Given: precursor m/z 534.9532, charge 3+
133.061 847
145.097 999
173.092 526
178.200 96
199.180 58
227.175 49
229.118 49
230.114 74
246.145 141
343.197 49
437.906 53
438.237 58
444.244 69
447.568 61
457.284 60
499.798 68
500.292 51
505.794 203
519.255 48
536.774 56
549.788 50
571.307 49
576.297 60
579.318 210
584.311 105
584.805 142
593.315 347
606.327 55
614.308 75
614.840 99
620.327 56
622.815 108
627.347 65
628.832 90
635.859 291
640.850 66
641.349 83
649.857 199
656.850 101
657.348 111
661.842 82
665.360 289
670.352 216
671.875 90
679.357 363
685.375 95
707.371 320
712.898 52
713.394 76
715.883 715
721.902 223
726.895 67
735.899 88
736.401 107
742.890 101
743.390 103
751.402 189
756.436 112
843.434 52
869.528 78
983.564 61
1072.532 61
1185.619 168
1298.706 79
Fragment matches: 133.061 y1 +N; 246.145 y2 +I; 715.883 y12²⁺; 751.402 y13²⁺ +A; 173.092 b2 +TA; 622.815 b11²⁺; 679.357 b12²⁺ +L; 735.899 b13²⁺ +I; 229.118 y2-NH3; 571.307 y5-NH3; 983.564 y8-H2O; 707.371 y12-NH3²⁺; 742.890 y13-NH3²⁺; 670.352 b12-H2O²⁺; 726.895 b13-H2O²⁺; 145.097 a2; 199.180 int. LI-CO; 227.175 int. LI; 230.114 int. TQ; 343.197 int. TQL; 736.401 b13²⁺ 13C; 743.390 y13-NH3²⁺ 13C
Peptide call: TASDNLRKETQLIN, strong, 90%
Modifications: none
Elemental formula: C66H115N21O25
Calculated monoisotopic mass: 1601.8373 Da
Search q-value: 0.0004
Precursor neutral mass: 1601.838 Da

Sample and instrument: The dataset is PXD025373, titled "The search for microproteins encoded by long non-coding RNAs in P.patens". The sample was sourced from Physcomitrium patens. The sample: material: gametophore; extract: endogenous peptides. Peptides analyzed as is, no protease digest. Fragmentation: HCD; instrument: Q Exactive HF.